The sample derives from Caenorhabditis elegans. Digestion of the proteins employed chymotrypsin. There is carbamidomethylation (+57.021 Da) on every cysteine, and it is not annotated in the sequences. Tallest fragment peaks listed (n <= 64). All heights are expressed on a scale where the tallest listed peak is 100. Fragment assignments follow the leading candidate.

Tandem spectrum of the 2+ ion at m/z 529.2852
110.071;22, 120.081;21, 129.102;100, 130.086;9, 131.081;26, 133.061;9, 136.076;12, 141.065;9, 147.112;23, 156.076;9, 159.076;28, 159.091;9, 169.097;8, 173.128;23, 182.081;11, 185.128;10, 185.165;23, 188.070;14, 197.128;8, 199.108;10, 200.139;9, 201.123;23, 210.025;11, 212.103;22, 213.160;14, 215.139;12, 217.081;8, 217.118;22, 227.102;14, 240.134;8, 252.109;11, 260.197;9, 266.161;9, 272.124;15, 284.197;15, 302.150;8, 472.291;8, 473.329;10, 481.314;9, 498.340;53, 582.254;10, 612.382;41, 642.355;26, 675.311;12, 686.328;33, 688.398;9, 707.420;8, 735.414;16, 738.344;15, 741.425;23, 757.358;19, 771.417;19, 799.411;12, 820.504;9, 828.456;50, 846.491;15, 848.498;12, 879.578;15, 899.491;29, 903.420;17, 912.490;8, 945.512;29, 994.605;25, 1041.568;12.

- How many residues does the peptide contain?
  Number of residues: 10.

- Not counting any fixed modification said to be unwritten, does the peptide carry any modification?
  None.

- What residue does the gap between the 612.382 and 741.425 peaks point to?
  The gap is 129.043, which matches glutamate (E), residue mass 129.043.

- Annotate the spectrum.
  m/z 498.340: y4
m/z 612.382: y5 +N
m/z 741.425: y6 +E
m/z 828.456: y7 +S
m/z 899.491: y8 +A
m/z 159.076: b2 +AS
m/z 481.314: y4-NH3
m/z 141.065: b2-H2O
m/z 212.103: b3-H2O
m/z 131.081: a2

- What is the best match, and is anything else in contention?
  ASASENPRLL (near certain)